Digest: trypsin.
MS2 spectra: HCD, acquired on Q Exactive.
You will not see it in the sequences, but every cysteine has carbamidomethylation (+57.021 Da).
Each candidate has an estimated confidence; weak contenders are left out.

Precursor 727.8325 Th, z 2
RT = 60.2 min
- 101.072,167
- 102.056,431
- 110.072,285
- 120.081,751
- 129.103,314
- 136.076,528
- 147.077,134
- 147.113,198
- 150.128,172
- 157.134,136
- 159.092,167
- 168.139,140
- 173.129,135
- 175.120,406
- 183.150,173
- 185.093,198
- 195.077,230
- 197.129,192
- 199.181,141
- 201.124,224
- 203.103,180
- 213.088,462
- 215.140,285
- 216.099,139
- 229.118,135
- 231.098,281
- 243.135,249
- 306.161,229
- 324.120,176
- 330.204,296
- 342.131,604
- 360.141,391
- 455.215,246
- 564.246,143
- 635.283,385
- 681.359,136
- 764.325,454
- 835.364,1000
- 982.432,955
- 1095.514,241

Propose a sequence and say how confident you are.
ETELFAEAEEMR [99%]

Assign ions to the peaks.
175.12 is y1, 306.16 is y2, 564.25 is y4, 635.28 is y5, 764.33 is y6, 835.36 is y7, 982.43 is y8, 1095.51 is y9, 231.10 is b2, 360.14 is b3, 213.09 is b2-18, 342.13 is b3-18, 455.22 is b4-18, 102.06 is a1, 203.10 is a2, 215.14 is internal EL-28, 243.14 is internal EL, 120.08 is F immonium

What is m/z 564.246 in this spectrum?
m/z 564.246 is labelled y4, which refers to the last 4 residues (EEMR), charge 1+.

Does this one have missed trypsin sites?
Missed cleavages: none.